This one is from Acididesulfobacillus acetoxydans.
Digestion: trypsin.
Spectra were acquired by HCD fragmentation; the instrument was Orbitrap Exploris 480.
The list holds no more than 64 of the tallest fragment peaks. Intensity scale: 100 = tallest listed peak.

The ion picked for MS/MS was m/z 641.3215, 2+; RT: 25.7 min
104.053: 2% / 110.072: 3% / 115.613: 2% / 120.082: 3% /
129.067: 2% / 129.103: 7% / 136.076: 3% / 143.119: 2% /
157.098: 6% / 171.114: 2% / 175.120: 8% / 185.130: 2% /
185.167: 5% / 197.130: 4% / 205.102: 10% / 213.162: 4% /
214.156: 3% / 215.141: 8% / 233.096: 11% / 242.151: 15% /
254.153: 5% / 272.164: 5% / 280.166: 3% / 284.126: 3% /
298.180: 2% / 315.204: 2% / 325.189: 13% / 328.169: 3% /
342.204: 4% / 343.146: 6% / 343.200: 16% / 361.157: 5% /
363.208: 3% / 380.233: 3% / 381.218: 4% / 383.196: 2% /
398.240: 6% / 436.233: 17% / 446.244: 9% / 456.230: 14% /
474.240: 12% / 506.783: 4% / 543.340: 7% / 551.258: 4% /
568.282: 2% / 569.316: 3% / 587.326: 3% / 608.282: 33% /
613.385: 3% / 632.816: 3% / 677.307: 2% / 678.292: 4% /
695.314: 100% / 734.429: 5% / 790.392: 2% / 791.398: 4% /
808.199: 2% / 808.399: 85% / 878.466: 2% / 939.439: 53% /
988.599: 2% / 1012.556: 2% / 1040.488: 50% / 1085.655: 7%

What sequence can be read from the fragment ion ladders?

From precursor m/z 641.3215 and charge 2+, the neutral mass comes to 1280.628 Da.

With water plus a proton (19.018) as the starting point, the y ladder from the C-terminus reads:
y1 175.120: +156.102 = R
y3 436.233: +261.113 = maybe F + N; order not shown
y4 551.258: +115.025 = D
y5 608.282: +57.024 = G
y6 695.314: +87.032 = S
y7 808.399: +113.085 = L/I
y8 939.439: +131.040 = M
y9 1040.488: +101.049 = T
Interval from the last y ion to the full peptide (MH+): 241.15 = maybe L/I + Q; order not shown

The b ions, taken from the N-terminus, build up from a proton (1.007):
b ion 129.067: +128.060 = maybe Q, or A + G; order not shown
b ion 242.151: +113.084 = L/I
b ion 343.200: +101.049 = T
b ion 474.240: +131.040 = M
b ion 587.326: +113.086 = L/I

Sequence with mass gaps: {128.060}LTMLSGD{261.113}R. Any L could be I.

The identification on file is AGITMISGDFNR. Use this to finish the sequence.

Gap 128.060 -> AG (128.059)
Gap 261.113 -> FN (261.111)
Its calculated mass is 1280.618 Da, and the precursor gives 1280.628.

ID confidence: almost certain, 99%
Peak labels: 104.053 is immonium M, 120.082 is immonium F, 129.067 is b2+, 143.119 is int(GI-CO), 171.114 is int(GI), 175.120 is y1+, 197.130 is int(IT-H2O), 205.102 is int(TM-CO), 214.156 is a3+, 215.141 is int(IT), 233.096 is int(TM), 242.151 is b3+, 254.153 is int(GIT-H2O), 272.164 is int(GIT), 315.204 is a4+, 325.189 is b4-H2O+, 343.200 is b4+, 436.233 is y3+, 446.244 is a5+, 456.230 is b5-H2O+, 474.240 is b5+, 551.258 is y4+, 568.282 is y10-H2O++, 569.316 is b6-H2O+, 587.326 is b6+, 608.282 is y5+, 677.307 is y6-H2O+, 678.292 is y6-NH3+, 695.314 is y6+, 790.392 is y7-H2O+, 808.399 is y7+, 939.439 is y8+, 1040.488 is y9+